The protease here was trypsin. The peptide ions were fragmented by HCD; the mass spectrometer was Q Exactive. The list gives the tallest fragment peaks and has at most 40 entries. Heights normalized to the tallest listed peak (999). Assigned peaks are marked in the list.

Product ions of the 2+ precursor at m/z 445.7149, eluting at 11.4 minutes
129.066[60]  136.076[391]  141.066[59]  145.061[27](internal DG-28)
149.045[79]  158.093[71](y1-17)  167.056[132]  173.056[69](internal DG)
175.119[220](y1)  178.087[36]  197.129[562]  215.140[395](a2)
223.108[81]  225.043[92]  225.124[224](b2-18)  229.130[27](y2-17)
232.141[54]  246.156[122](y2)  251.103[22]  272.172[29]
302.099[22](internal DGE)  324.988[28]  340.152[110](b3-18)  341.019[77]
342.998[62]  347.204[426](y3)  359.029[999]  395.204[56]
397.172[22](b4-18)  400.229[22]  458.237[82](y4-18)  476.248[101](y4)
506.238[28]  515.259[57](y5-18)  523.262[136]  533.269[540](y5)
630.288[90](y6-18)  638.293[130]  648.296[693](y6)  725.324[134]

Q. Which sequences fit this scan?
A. ELDGETAR (99%)

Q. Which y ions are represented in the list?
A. y1, y2, y3, y4, y5 and y6.

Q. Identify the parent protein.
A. Bifunctional purine biosynthesis protein PurH (purH, A0A2K8U2P2), residues 318 to 325.

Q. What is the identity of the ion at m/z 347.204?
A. At m/z 347.204: y3, corresponding to the last 3 residues (TAR), charge 1+.

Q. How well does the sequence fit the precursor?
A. Using the theoretical m/z of 445.7143, one obtains an error of +1.3 ppm.